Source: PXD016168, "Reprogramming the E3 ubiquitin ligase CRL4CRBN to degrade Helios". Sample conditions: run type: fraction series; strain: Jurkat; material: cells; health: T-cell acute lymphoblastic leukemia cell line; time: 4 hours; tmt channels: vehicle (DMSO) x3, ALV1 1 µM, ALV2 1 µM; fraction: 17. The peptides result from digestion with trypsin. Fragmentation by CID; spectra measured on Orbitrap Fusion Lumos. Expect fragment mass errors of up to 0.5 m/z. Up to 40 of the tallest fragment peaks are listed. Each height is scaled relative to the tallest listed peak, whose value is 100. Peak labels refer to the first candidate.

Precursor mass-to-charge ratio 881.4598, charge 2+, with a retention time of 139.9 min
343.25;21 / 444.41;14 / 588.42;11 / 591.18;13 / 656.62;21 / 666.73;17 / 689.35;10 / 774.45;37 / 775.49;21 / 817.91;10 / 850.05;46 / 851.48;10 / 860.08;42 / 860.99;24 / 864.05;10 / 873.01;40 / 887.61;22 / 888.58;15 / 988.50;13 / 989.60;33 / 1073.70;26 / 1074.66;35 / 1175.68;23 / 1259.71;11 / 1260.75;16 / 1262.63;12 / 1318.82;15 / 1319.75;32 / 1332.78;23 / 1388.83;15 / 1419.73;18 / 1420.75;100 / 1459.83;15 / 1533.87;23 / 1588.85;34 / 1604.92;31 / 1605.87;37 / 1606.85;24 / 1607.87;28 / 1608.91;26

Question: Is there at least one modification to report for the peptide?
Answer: Modified: yes (a TMT 6/10/11-plex tag on the N-terminus).

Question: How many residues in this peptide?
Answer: 13 residues long.

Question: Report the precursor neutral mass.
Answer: It is 1760.905 Da, since (m/z − 1.00728) × 2 gives that value.

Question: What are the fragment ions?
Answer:
689.35 → y5+
988.50 → y7+
1318.82 → y11+
1419.73 → y12+
343.25 → b1+
444.41 → b2+
588.42 → b4+
774.45 → b6+
887.61 → b7+
1073.70 → b8+
1259.71 → b9+
775.49 → b6+ 13C
888.58 → b7+ 13C

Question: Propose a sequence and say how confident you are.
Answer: (+229.16)-LTGSGELWWQAER
ID confidence: 0.99
Competing matches: nothing close